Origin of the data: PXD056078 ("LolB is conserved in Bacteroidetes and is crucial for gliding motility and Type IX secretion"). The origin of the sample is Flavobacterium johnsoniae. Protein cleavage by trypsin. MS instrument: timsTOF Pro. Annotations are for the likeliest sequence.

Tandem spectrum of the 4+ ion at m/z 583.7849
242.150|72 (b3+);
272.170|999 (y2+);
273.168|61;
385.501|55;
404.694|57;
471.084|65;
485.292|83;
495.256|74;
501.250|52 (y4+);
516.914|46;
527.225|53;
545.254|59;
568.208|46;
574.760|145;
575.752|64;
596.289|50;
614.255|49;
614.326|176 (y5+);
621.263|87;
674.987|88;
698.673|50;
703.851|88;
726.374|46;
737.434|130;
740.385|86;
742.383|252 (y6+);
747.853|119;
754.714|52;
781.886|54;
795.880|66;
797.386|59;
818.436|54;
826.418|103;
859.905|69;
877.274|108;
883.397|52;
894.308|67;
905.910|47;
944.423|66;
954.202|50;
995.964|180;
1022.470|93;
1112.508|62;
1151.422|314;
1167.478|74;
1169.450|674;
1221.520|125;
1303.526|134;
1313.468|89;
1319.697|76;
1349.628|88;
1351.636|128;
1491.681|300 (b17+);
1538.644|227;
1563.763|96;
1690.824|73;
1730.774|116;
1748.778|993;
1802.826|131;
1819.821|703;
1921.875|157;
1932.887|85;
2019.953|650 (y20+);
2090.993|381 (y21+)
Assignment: AGIAPLTTDGVNASAGGVQINDPR, carrying a calcium ion in place of two protons (+37.947 Da) at an undetermined site
Confidence: 40%
Lower-ranked matches: another sequence or form - 60%